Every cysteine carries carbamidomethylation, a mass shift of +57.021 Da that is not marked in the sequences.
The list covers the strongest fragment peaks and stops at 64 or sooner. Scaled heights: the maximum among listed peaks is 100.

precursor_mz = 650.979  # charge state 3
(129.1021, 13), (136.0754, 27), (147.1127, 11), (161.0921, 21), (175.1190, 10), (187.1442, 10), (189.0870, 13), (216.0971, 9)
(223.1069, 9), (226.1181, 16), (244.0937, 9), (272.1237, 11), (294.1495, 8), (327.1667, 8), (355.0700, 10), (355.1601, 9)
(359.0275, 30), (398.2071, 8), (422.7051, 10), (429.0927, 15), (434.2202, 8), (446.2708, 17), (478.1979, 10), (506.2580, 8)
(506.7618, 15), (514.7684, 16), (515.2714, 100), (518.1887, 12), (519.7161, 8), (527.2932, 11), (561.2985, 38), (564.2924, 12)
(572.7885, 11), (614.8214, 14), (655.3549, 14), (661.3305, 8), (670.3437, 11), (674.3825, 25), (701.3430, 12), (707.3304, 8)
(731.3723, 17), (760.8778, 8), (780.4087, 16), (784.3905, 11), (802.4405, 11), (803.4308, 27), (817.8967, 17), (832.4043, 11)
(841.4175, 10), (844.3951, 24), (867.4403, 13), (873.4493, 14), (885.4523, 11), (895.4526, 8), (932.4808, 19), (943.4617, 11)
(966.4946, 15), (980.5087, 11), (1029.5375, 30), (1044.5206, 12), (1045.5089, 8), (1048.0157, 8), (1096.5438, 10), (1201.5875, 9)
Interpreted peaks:
ion	m/z
y1	147.11
y2	294.15
y6	707.33
y7	844.40
y7++	422.71
y8	943.46
y9	1044.52
y11++	614.82
y14++	817.90
b2	189.09
y1-H2O	129.10
y12-NH3++	670.34
a2	161.09
imm Y	136.08
Putative peptide: TSQDYQALTVHDNLAM(ox)K
Assignment confidence: 0.99
Chemical formula: C82H131N23O30S
Monoisotopic mass: 1949.9153 Da
Backbone bonds with an ion: 9 of 16
Protein: Condensin complex subunit 3 (NCAPG, Q9BPX3)
Location: 817-833
Protein's organism: Homo sapiens
Precursor neutral mass: 1949.915 Da

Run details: Sample source (organism): Homo sapiens. Lysates of 293T cells transfected with Flag-DCLK1 were immunoprecipitated with anti-Flag antibody or control IgG on Protein A+G agarose; LC-MS/MS on Q Exactive Plus. Conditions of this sample: strain: HEK293T; material: cell lysate immunoprecipitate; genotype: Flag-DCLK1 overexpression; extract: co-immunoprecipitation. The protease here was trypsin. These are HCD spectra acquired on Q Exactive Plus.